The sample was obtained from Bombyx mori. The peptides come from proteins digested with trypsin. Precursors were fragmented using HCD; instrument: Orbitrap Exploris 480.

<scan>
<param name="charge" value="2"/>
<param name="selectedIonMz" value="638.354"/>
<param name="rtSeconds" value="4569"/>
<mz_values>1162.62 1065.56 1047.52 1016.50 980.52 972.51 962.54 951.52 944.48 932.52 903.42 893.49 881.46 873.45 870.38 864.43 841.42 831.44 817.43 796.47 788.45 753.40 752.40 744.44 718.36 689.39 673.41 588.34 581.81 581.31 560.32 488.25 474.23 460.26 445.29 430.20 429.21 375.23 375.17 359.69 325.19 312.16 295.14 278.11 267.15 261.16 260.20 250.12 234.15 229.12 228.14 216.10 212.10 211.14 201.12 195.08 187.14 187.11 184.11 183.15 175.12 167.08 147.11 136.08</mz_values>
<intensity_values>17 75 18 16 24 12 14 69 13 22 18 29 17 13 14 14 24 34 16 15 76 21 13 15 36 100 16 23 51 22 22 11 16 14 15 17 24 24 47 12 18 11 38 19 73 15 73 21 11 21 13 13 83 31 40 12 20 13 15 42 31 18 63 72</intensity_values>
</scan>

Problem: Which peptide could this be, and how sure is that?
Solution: LPNYVTNVDLK
Probability correct: 99%
Not ruled out: none in contention

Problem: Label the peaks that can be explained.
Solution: 147.11 = y1 | 260.20 = y2 | 375.23 = y3 | 588.34 = y5 | 689.39 = y6 | 788.45 = y7 | 951.52 = y8 | 1065.56 = y9 | 1162.62 = y10 | 581.81 = y10^2 | 211.14 = b2 | 325.19 = b3 | 488.25 = b4 | 1016.50 = b9 | 183.15 = a2 | 184.11 = PN-CO internal | 201.12 = VT internal | 212.10 = PN internal | 216.10 = TN internal | 229.12 = DL internal | 250.12 = NY-CO internal | 278.11 = NY internal | 375.17 = PNY internal | 430.20 = TNVD internal | 136.08 = Y immonium
Further peaks fit a co-eluting peptide: VPEATQDELTSALDAAKR/3 at m/z 638.99, with 175.12 = y1 | 445.29 = y4 | 560.32 = y5 | 744.44 = y7 | 932.52 = y9